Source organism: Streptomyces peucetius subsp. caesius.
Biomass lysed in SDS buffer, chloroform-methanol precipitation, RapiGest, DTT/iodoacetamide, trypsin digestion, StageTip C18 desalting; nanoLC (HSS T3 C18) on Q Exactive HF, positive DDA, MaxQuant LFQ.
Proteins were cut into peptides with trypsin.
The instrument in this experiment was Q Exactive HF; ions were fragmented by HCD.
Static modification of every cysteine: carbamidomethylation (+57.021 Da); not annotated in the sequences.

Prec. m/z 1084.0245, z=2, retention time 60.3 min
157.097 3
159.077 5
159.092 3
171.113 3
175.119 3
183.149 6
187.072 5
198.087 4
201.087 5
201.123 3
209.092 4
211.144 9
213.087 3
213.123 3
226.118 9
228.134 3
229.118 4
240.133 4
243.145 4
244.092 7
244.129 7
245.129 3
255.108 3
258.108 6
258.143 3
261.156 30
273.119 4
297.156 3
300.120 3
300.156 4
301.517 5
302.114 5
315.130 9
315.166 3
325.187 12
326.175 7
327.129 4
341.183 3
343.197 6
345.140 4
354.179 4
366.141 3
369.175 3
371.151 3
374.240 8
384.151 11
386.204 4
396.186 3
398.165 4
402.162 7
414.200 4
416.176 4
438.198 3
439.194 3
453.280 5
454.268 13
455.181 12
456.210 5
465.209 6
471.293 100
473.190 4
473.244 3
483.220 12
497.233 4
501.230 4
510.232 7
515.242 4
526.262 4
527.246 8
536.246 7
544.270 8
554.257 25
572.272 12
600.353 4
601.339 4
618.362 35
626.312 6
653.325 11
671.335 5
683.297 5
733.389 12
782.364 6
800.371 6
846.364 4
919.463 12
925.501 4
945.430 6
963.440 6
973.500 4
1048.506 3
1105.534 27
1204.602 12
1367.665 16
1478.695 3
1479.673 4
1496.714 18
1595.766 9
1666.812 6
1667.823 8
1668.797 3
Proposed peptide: VGTGGEAVEYVGEWDFPLNK
Certainty: 0.99
Monoisotopic mass: 2166.0269 Da; Mass error: +3.5 ppm; Cleavages seen: 16 of 19; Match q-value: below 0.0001; From protein: Aminoacyltransferase (OGH68_18515, A0ABY6I980); Location: 340-359
Peak labels: y2 (261.156), y3 (374.240), y4 (471.293), y5 (618.362), y6 (733.389), y7 (919.463), y8 (1048.506), y9 (1105.534), y10 (1204.602), y11 (1367.665), y12 (1496.714), y13 (1595.766), y14 (1666.812), b2 (157.097), b3 (258.143), b4 (315.166), b6 (501.230), b7 (572.272), b8 (671.335), b9 (800.371), b10 (963.440), y2-H2O (243.145), y2-NH3 (244.129), y4-H2O (453.280), y4-NH3 (454.268), y5-NH3 (601.339), y12-H2O (1478.695), y12-NH3 (1479.673), b3-H2O (240.133), b4-H2O (297.156), b5-H2O (354.179), b6-H2O (483.220), b7-H2O (554.257), b8-H2O (653.325), b9-H2O (782.364), b10-H2O (945.430), a7 (544.270), int. GT (159.077), int. AV (171.113), int. PL-CO (183.149), int. GE (187.072), int. EA (201.087), int. VE-CO (201.123), int. PL (211.144), int. LN (228.134), int. VE (229.118), int. GGE (244.092), int. FP (245.129), int. GEA (258.108), int. GTGG (273.119), int. EAV (300.156), int. WD (302.114), int. GGEA (315.130), int. PLN (325.187), int. TGGE (345.140), W immonium (159.092), y14 iso1 (1667.823)